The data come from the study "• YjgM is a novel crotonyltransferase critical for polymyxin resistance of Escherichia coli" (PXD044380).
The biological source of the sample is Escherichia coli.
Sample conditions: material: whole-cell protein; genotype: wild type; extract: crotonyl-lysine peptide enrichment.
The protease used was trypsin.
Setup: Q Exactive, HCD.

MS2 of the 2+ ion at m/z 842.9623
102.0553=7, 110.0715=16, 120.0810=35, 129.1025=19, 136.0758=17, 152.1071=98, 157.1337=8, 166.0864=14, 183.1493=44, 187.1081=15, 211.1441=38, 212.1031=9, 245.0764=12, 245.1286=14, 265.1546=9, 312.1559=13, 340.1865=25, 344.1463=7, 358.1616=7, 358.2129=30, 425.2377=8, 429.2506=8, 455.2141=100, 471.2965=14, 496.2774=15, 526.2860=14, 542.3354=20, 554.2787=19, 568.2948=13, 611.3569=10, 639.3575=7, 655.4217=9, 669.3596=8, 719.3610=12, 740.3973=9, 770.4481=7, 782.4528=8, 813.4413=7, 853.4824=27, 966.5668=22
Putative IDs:
1) AIDK[+68.0262]PFLLPIEDVF (0.40)
Observed mass: 1683.910 Da
Peak labels:
102.0553 → imm. E
120.0810 → imm. F
157.1337 → a2
166.0864 → y1
265.1546 → y2
496.2774 → b4
719.3610 → y6
740.3973 → b6
853.4824 → b7
966.5668 → b8